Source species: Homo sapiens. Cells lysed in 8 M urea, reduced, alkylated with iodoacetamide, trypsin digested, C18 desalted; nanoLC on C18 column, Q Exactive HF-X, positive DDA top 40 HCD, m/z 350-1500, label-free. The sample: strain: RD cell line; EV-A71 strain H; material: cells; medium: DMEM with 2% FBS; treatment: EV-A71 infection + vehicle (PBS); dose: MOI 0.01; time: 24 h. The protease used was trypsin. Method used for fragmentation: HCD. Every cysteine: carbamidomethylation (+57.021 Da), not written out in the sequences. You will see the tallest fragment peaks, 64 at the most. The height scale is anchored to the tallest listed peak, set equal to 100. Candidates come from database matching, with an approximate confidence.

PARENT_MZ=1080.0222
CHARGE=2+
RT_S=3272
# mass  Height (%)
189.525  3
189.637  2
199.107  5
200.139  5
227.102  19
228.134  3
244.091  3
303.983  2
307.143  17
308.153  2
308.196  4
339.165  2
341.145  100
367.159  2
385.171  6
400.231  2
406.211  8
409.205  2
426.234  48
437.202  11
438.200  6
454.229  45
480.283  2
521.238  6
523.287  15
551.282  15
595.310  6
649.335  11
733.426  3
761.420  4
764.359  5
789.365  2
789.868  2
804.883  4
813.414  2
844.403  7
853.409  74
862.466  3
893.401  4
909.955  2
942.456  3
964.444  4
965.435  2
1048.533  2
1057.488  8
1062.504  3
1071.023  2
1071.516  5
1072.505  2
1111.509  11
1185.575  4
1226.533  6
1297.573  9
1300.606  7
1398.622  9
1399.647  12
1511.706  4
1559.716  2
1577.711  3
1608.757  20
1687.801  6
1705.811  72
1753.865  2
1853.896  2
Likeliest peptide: PENLPPLTADFAEDKDVCK
Reliability: high
Next best: none
Chemical formula: C94H147N23O33S; Backbone bonds with an ion: 16 of 18; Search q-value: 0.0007; Protein match: Albumin (ALB, P02769); Protein positions: 322-340; Species: Bos taurus; Precursor neutral mass: 2158.030 Da; Specificity: one end was not made by the enzyme
Ions assigned: 307.143 (y2), 406.211 (y3), 521.238 (y4), 649.335 (y5), 764.359 (y6), 893.401 (y7), 964.444 (y8), 1111.509 (y9), 1226.533 (y10), 1297.573 (y11), 1398.622 (y12), 1511.706 (y13), 1608.757 (y14), 804.883 (y14++), 1705.811 (y15), 853.409 (y15++), 909.955 (y16++), 227.102 (b2), 341.145 (b3), 454.229 (b4), 551.282 (b5), 761.420 (b7), 862.466 (b8), 1048.533 (b10), 1687.801 (y15-H2O), 844.403 (y15-H2O++), 437.202 (b4-NH3), 199.107 (a2), 426.234 (a4), 523.287 (a5), 733.426 (a7), 1071.023 (prec-H2O++), 1071.516 (prec-NH3++), 200.139 (int(NL-CO)), 228.134 (int(NL)), 244.091 (int(EN)), 308.196 (int(LPP)), 480.283 (int(PPLTA)), 595.310 (int(PPLTAD))